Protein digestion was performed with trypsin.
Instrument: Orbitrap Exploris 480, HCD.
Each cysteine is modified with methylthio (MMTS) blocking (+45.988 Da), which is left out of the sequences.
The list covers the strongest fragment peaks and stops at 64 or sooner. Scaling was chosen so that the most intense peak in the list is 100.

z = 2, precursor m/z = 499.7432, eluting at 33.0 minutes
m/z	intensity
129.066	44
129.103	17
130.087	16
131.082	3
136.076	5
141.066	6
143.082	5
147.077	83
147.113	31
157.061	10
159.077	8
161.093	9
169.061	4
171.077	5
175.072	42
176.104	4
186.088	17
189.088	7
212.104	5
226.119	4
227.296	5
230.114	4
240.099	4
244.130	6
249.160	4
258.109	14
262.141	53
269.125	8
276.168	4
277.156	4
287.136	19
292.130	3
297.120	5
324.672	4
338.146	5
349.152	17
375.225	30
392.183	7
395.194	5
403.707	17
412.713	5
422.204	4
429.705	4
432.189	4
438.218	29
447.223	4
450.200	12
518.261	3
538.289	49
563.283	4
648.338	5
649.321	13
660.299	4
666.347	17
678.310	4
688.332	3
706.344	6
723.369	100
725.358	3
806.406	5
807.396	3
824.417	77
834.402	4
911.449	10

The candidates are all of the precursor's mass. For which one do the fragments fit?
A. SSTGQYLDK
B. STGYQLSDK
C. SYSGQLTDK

Best fit: A

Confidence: 0.99
Peak identities: {"y6": 723.369, "a2": 147.077, "y7": 824.417, "y2": 262.141, "y4": 538.289, "b2": 175.072, "y1": 147.113, "y3": 375.225, "int. TGQ": 287.136, "y1-H2O": 129.103, "y7-H2O^2+": 403.707, "y5": 666.347, "int. GQY": 349.152, "int. GQ": 186.088, "y1-NH3": 130.087, "b3-H2O": 258.109, "y5-NH3": 649.321, "int. TGQY": 450.200, "b2-H2O": 157.061, "y8": 911.449, "int. ST-CO": 161.093, "int. TGQ-H2O": 269.125, "int. TG": 159.077, "int. YLD": 392.183, "int. ST": 189.088, "int. TG-H2O": 141.066, "y2-H2O": 244.130, "y6-NH3": 706.344, "int. ST-H2O": 171.077, "immonium Y": 136.076, "y7^2+": 412.713, "y5-H2O": 648.338, "y7-H2O": 806.406, "int. YL": 277.156, "y8-H2O^2+": 447.223, "y5-H2O^2+": 324.672, "int. YL-CO": 249.160, "y7-NH3": 807.396, "int. TG-CO": 131.082, "int. QY": 292.130}